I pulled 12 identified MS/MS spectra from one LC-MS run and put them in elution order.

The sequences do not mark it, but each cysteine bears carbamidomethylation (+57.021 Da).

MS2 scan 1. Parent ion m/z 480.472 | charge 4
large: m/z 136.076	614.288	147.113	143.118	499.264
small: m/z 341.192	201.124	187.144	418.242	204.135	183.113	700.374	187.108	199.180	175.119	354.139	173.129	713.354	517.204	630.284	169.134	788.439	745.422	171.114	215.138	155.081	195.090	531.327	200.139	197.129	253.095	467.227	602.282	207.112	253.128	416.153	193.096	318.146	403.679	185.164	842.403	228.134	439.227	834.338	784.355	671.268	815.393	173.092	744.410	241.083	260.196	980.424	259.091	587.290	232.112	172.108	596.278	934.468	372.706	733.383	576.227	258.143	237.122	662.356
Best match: LTDHYPGYEEVDGTHGK picked at isotope +1 (prob. 99%)
Calculated monoisotopic mass: 1916.8541 Da | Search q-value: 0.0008
Fragment annotation: y1 = 147.113, y2 = 204.135, y3 = 341.192, y5 = 499.264, y6 = 614.288, y7 = 713.354, y8 = 842.403, y11(2+) = 596.278, b2 = 215.138, b4 = 467.227, b5 = 630.284, b7 = 784.355, y2-NH3 = 187.108, b2-H2O = 197.129, a2 = 187.144, a4 = 439.227, internal PG = 155.081, internal EE-H2O = 241.083, internal DH = 253.095, internal EE = 259.091, internal YPG = 318.146, internal TDH = 354.139, internal DHY = 416.153, internal TDHY = 517.204, internal PGYEE = 576.227, immonium Y = 136.076

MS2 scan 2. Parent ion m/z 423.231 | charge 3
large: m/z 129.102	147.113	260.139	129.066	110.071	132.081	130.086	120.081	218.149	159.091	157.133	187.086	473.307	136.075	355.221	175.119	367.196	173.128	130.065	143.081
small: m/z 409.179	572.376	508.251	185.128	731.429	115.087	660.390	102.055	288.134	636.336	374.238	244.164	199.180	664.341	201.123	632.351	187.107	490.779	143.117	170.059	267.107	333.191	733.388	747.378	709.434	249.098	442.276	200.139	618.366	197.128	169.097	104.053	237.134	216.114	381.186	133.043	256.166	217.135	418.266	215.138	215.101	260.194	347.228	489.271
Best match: TWAAEHVVGVAK (prob. 99%)
Calculated monoisotopic mass: 1266.6721 Da | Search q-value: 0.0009
Fragment annotation: y1 = 147.113, y2 = 218.149, y4 = 374.238, y5 = 473.307, y6 = 572.376, y7 = 709.434, y7(2+) = 355.221, y10(2+) = 490.779, b2 = 288.134, y1-H2O = 129.102, y1-NH3 = 130.086, y2-H2O = 200.139, y2-NH3 = 201.123, a2 = 260.139, internal VVG = 256.166, immonium E = 102.055, immonium H = 110.071, immonium W = 159.091

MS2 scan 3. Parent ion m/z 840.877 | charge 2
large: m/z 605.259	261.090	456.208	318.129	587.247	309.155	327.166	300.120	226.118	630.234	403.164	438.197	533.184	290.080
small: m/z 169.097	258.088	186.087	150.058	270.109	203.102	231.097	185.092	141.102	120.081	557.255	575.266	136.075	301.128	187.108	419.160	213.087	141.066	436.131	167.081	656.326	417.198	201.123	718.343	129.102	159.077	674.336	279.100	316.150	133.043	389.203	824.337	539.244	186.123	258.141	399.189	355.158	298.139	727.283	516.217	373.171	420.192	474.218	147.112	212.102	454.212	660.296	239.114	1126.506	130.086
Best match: TTDVTGVCELPAGTEM (prob. 98%)
Calculated monoisotopic mass: 1679.7382 Da | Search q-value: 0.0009
Fragment annotation: y1 = 150.058, y2 = 279.100, y6 = 605.259, y7 = 718.343, b2 = 203.102, b3 = 318.129, b4 = 417.198, b6 = 575.266, b7 = 674.336, y2-H2O = 261.090, y4-H2O = 419.160, y6-H2O = 587.247, b2-H2O = 185.092, b3-H2O = 300.120, b4-H2O = 399.189, b6-H2O = 557.255, b7-H2O = 656.326, a4 = 389.203, internal PAG = 226.118, internal TDV-H2O = 298.139, internal TDV = 316.150, internal PAGT = 327.166, internal DVTG = 373.171, internal CEL = 403.164, internal PAGTE = 456.208, immonium C(cam) = 133.043

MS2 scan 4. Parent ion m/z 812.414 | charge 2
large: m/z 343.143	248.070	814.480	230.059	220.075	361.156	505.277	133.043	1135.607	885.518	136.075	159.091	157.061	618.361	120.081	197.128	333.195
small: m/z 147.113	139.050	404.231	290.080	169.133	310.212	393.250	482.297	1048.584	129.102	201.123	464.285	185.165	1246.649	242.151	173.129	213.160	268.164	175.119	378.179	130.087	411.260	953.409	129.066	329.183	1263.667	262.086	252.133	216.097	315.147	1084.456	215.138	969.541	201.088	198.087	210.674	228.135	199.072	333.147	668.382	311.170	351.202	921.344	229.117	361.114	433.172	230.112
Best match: CSIQSYAPVLTAWK (prob. 99%)
Calculated monoisotopic mass: 1622.8127 Da | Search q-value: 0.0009
Fragment annotation: y1 = 147.113, y2 = 333.195, y3 = 404.231, y4 = 505.277, y5 = 618.361, y7 = 814.480, y8 = 885.518, y9 = 1048.584, y10 = 1135.607, y11 = 1263.667, b2 = 248.070, b3 = 361.156, y1-H2O = 129.102, y1-NH3 = 130.087, y11-NH3 = 1246.649, b2-H2O = 230.059, b3-H2O = 343.143, a1 = 133.043, a2 = 220.075, internal PV-CO = 169.133, internal SI-CO = 173.129, internal VL-CO = 185.165, internal PV = 197.128, internal QS-H2O = 198.087, internal SI = 201.123, internal VL = 213.160, internal LT = 215.138, internal QS = 216.097, internal IQ = 242.151, internal APV = 268.164, internal PVL = 310.212, internal SIQ-H2O = 311.170, internal SIQ = 329.183, internal PVLT = 411.260, internal PVLTA = 482.297, immonium Y = 136.075, immonium W = 159.091

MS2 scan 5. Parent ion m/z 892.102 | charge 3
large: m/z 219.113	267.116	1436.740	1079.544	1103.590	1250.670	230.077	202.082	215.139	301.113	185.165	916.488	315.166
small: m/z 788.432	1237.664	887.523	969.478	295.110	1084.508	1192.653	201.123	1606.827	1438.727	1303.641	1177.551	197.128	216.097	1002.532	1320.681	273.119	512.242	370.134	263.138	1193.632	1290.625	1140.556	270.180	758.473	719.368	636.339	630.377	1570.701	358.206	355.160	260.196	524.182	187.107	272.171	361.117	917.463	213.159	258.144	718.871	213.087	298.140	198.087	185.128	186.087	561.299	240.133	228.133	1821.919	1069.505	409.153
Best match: YMNDASVASGAGIWFTDEKLEQIK picked at isotope +1 (prob. 99%)
Calculated monoisotopic mass: 2672.2792 Da | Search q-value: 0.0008
Fragment annotation: y2 = 260.196, y5 = 630.377, y6 = 758.473, y7 = 887.523, y8 = 1002.532, y9 = 1103.590, y10 = 1250.670, y11 = 1436.740, y11(2+) = 718.871, y13 = 1606.827, y16 = 1821.919, b2 = 295.110, b3 = 409.153, b4 = 524.182, b15 = 1570.701, a2 = 267.116, internal GAG = 186.087, internal ASG-H2O = 198.087, internal ASG = 216.097, internal ASV-H2O = 240.133, internal ASV = 258.144, internal SGAG = 273.119, internal NDA = 301.113, internal VASG = 315.166, internal MND = 361.117, y11(2+)+i = 719.368

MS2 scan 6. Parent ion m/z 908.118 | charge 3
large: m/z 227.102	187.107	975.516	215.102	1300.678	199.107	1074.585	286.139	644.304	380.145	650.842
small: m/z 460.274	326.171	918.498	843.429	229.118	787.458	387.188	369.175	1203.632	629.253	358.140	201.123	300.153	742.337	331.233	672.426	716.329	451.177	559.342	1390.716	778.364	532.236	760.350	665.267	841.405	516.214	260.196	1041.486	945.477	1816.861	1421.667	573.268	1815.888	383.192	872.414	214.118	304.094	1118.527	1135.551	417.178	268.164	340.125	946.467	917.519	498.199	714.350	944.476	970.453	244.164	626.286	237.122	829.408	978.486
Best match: DVATYDLKPEMSAPEVGMDLVEAIK picked at isotope +1 (prob. 99%)
Calculated monoisotopic mass: 2720.3289 Da | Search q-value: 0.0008
Fragment annotation: y2 = 260.196, y3 = 331.233, y4 = 460.274, y5 = 559.342, y6 = 672.426, y7 = 787.458, y8 = 918.498, y9 = 975.516, y10 = 1074.585, y11 = 1203.632, y12 = 1300.678, y12(2+) = 650.842, y17 = 1815.888, b2 = 215.102, b3 = 286.139, b4 = 387.188, b6 = 665.267, b7 = 778.364, b13 = 1421.667, b4-H2O = 369.175, b5-H2O = 532.236, b7-H2O = 760.350, a2 = 187.107, internal PE-CO = 199.107, internal DL-CO = 201.123, internal PE = 227.102, internal DL = 229.118, internal VEA = 300.153, internal GMD = 304.094, internal PEV = 326.171, internal PEM = 358.140, internal TYD = 380.145, internal PEVG = 383.192, internal EVGM = 417.178, internal PEMSA = 516.214

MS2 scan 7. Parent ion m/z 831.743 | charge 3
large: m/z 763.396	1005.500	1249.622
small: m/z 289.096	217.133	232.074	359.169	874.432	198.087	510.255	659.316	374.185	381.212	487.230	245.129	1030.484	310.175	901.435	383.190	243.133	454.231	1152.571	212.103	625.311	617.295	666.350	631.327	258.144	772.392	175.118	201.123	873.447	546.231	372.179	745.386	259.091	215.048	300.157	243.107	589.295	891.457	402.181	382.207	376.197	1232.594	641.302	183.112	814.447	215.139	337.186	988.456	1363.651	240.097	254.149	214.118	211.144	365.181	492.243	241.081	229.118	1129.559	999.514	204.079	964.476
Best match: ACGISGLLEEVNPFNQPGVEAYK picked at isotope +1 (prob. 99%)
Calculated monoisotopic mass: 2491.2053 Da | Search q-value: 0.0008
Fragment annotation: y2 = 310.175, y3 = 381.212, y4 = 510.255, y6 = 666.350, y7 = 763.396, y7(2+) = 382.207, y8 = 891.457, y9 = 1005.500, y10 = 1152.571, y11 = 1249.622, y11(2+) = 625.311, y12 = 1363.651, b2 = 232.074, b3 = 289.096, b4 = 402.181, b6 = 546.231, b7 = 659.316, b8 = 772.392, b9 = 901.435, b10 = 1030.484, b11 = 1129.559, y4-H2O = 492.243, y7-H2O = 745.386, y8-H2O = 873.447, y8-NH3 = 874.432, y9-NH3 = 988.456, y11-NH3 = 1232.594, b7-H2O = 641.302, a2 = 204.079, a4 = 374.185, internal IS-H2O = 183.112, internal IS = 201.123, internal NP = 212.103, internal VN = 214.118, internal LE-CO = 215.139, internal PF-CO = 217.133, internal EV = 229.118, internal EE-H2O = 241.081, internal NQ = 243.107, internal LE = 243.133, internal PF = 245.129, internal PGV = 254.149, internal GIS = 258.144, internal EE = 259.091, internal VEA = 300.157, internal NPF = 359.169, internal PGVE = 383.190, internal PGVEA = 454.231, internal PFNQ = 487.230, internal PGVEAY = 617.295

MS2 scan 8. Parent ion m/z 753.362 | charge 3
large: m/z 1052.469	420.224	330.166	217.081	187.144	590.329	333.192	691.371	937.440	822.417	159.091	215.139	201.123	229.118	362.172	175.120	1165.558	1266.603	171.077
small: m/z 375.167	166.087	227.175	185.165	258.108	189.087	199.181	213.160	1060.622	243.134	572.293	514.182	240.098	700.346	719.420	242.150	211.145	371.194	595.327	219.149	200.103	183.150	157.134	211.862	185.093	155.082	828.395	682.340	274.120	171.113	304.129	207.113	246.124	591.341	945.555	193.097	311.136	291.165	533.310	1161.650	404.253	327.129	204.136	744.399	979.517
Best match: TDLLEQAGYTIDDMTGISWK picked at isotope +1 (prob. 99%)
Calculated monoisotopic mass: 2256.0620 Da | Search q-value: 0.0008
Fragment annotation: y2 = 333.192, y3 = 420.224, y4 = 533.310, y5 = 590.329, y6 = 691.371, y7 = 822.417, y8 = 937.440, y9 = 1052.469, y10 = 1165.558, y11 = 1266.603, b2 = 217.081, b3 = 330.166, b5 = 572.293, b6 = 700.346, b6-H2O = 682.340, a2 = 189.087, internal GI = 171.113, internal TI-CO = 187.144, internal LL-CO = 199.181, internal QA = 200.103, internal IS = 201.123, internal TI = 215.139, internal LL = 227.175, internal DL = 229.118, internal EQ-H2O = 240.098, internal LE = 243.134, internal SW-CO = 246.124, internal EQ = 258.108, internal SW = 274.120, internal LEQ = 371.194, immonium W = 159.091

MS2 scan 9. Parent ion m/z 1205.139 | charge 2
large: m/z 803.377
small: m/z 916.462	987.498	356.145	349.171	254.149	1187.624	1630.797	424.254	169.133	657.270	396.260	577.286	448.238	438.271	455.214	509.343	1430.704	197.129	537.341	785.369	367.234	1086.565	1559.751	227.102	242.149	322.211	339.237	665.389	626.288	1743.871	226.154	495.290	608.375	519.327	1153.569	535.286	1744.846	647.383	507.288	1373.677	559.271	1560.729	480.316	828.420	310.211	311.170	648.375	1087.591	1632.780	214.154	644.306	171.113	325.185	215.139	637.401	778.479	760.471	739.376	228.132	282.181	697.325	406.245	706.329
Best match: GLGPVLQIAEGWTVALPEEVSDK picked at isotope +1 (prob. 99%)
Calculated monoisotopic mass: 2407.2635 Da | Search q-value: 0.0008
Fragment annotation: y3 = 349.171, y4 = 448.238, y5 = 577.286, y6 = 706.329, y7 = 803.377, y8 = 916.462, y9 = 987.498, y10 = 1086.565, y11 = 1187.624, y12 = 1373.677, y13 = 1430.704, y14 = 1559.751, y15 = 1630.797, y16 = 1743.871, b2 = 171.113, b3 = 228.132, b4 = 325.185, b5 = 424.254, b6 = 537.341, b7 = 665.389, b8 = 778.479, y5-H2O = 559.271, y7-H2O = 785.369, b5-H2O = 406.245, b6-H2O = 519.327, b7-H2O = 647.383, b7-NH3 = 648.375, b8-H2O = 760.471, a5 = 396.260, a6 = 509.343, a7 = 637.401, internal PV-CO = 169.133, internal PV = 197.129, internal LQ-CO = 214.154, internal PE = 227.102, internal LQ = 242.149, internal GPV = 254.149, internal ALP = 282.181, internal PVL = 310.211, internal PEE = 356.145, internal LGPV = 367.234, internal PVLQ = 438.271, internal PEEV = 455.214, internal PEEVSD = 657.270

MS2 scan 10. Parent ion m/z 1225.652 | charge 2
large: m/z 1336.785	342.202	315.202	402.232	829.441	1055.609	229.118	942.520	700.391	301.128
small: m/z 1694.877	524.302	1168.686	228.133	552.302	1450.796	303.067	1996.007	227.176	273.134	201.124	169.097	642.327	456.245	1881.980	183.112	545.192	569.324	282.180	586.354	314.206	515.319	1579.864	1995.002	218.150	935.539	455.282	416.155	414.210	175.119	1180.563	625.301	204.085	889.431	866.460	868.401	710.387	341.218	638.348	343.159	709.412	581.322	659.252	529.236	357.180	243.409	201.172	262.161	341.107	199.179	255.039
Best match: IDIINWDENPAILIENALSPAK picked at isotope +1 (prob. 99%)
Calculated monoisotopic mass: 2448.2900 Da | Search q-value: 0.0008
Fragment annotation: y2 = 218.150, y3 = 315.202, y4 = 402.232, y5 = 515.319, y6 = 586.354, y7 = 700.391, y8 = 829.441, y9 = 942.520, y10 = 1055.609, y11 = 1168.686, y13 = 1336.785, y15 = 1579.864, y16 = 1694.877, y18 = 1995.002, b2 = 229.118, b3 = 342.202, b4 = 455.282, b5 = 569.324, b5-NH3 = 552.302, a2 = 201.124, a3 = 314.206, internal PA = 169.097, internal II-CO = 199.179, internal II = 227.176, internal IN = 228.133, internal NW-CO = 273.134, internal PAI = 282.180, internal NW = 301.128, internal IIN = 341.218, internal INW = 414.210, internal NWD = 416.155, internal DIIN = 456.245, internal INWD = 529.236, y18+i = 1996.007

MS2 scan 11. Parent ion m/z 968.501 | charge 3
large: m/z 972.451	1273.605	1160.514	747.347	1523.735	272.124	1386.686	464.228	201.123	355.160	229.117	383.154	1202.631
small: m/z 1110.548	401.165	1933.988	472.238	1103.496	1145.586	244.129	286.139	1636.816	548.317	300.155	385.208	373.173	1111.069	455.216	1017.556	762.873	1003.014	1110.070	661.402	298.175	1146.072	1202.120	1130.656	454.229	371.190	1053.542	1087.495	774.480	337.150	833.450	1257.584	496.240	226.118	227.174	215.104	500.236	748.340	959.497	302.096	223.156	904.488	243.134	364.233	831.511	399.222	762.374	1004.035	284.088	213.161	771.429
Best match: VEN(+0.98)GVLADVAPSILHILGMPQPADMTGR picked at isotope +1 (prob. 90%)
Calculated monoisotopic mass: 2901.4729 Da
Fragment annotation: y4 = 464.228, y7 = 747.347, y9 = 972.451, y10 = 1103.496, y11 = 1160.514, y12 = 1273.605, y13 = 1386.686, y14 = 1523.735, y14(2+) = 762.374, y15 = 1636.816, y18 = 1933.988, y19(2+) = 1003.014, y21(2+) = 1110.070, y22(2+) = 1145.586, y23(2+) = 1202.120, b2 = 229.117, b4 = 401.165, b5 = 500.236, b4-H2O = 383.154, a2 = 201.123, a4 = 373.173, a5 = 472.238, internal VL = 213.161, internal DV = 215.104, internal PQ = 226.118, internal IL = 227.174, internal N(+0.98)GV = 272.124, internal EN(+0.98)G-H2O = 284.088, internal ADV = 286.139, internal PSI = 298.175, internal LAD = 300.155, internal EN(+0.98)G = 302.096, internal ILH = 364.233, internal N(+0.98)GVL = 385.208, internal VLAD = 399.222, internal PSILH = 548.317, internal PSILHI = 661.402, y14(2+)+i = 762.873, y23(2+)+i = 1202.631

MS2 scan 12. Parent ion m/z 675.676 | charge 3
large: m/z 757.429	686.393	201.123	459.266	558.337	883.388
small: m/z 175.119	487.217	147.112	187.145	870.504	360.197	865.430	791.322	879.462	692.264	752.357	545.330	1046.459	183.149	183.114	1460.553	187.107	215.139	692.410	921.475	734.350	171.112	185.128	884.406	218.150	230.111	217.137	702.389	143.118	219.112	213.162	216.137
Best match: NM(+15.99)SLDDVVTYIAQVVANR picked at isotope +1 (prob. 99%)
Calculated monoisotopic mass: 2023.0044 Da | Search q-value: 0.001
Fragment annotation: y1 = 175.119, y3 = 360.197, y4 = 459.266, y5 = 558.337, y6 = 686.393, y7 = 757.429, y8 = 870.504, b7 = 791.322, internal VA-CO = 143.118, internal VA = 171.112, internal SL-H2O = 183.114, internal IA = 185.128, internal SL = 201.123

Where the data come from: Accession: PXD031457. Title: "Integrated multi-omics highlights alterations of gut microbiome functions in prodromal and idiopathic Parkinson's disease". Experimental condition: organism: human gut metagenome; material: feces. enzyme=trypsin. The spectra were recorded on Q Exactive HF.